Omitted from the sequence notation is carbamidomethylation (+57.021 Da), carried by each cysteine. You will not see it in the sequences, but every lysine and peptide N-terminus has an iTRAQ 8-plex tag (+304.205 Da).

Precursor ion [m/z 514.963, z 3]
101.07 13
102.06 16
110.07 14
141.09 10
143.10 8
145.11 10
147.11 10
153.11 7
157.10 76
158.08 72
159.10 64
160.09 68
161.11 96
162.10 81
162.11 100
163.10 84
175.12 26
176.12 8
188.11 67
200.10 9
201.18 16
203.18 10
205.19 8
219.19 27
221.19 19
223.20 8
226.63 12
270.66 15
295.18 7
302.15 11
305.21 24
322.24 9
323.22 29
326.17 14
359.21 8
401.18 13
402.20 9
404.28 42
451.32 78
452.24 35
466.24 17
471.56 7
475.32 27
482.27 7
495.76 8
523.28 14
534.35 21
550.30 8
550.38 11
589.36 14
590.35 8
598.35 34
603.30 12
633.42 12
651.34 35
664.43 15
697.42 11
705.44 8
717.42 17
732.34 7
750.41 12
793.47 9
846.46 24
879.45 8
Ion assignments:
451.32	y1 +K
550.38	y2 +V
664.43	y3 +N
793.47	y4 +E
452.24	b1 +M[Oxidation]
523.28	b2 +A
651.34	b3 +Q
750.41	b4 +V
879.45	b5 +E
101.07	immonium Q
102.06	immonium E
305.21	cleaved tag
Putative peptide: M[Oxidation]AQVENVK [good, 90%]
Modified residues: oxidation on M1
Chemical formula: C52[13C]14H115N17[15N]2O20S
Calculated monoisotopic mass: 1541.8697 Da
Bonds covered: 7 of 7
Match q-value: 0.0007
Organism: Phaeodactylum tricornutum
Stretches of unproven order: none

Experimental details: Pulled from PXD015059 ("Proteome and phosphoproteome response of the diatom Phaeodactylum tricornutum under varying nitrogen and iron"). Organism(s): Phaeodactylum tricornutum. Sample conditions: material: cells. The digesting enzyme was trypsin. Acquisition instrument: LTQ Orbitrap Velos.